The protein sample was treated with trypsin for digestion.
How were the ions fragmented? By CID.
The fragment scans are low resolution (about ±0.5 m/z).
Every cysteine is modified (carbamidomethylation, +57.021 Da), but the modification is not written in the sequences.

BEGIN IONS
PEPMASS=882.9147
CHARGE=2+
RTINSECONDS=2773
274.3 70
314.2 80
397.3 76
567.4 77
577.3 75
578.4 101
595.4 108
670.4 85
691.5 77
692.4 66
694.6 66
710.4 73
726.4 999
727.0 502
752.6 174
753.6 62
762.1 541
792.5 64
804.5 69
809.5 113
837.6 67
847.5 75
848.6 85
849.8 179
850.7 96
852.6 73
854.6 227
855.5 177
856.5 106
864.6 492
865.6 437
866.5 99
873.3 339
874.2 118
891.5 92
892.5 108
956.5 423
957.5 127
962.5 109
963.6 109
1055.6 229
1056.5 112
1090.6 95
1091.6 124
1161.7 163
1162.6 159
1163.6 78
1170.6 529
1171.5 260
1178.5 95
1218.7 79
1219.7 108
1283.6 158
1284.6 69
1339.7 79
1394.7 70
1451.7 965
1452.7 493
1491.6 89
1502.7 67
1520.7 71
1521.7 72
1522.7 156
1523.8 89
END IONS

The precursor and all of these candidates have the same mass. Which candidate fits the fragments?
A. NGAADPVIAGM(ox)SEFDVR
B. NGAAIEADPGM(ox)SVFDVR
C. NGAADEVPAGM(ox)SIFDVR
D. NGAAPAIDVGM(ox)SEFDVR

NGAAPAIDVGM(ox)SEFDVR, candidate D. Series b and y, matched ions: 11 for A, 7 for B, 7 for C and 16 for D.

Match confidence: very high, 99%
Explained peaks: y2 at 274.3, y6 at 752.6, y8 at 956.5, y9 at 1055.6, y10 at 1170.6, y11 at 1283.6, y13 at 1451.7, y13++ at 726.4, y14 at 1522.7, y14++ at 762.1, b4 at 314.2, b7 at 595.4, b8 at 710.4, b9 at 809.5, b15 at 1491.6, b7-H2O at 577.3, b7-NH3 at 578.4, b9-NH3 at 792.5, b10-H2O at 848.6, a7 at 567.4, y6 isotope at 753.6, y8 isotope at 957.5, y9 isotope at 1056.5, y10 isotope at 1171.5, y11 isotope at 1284.6, y13 isotope at 1452.7, y14 isotope at 1523.8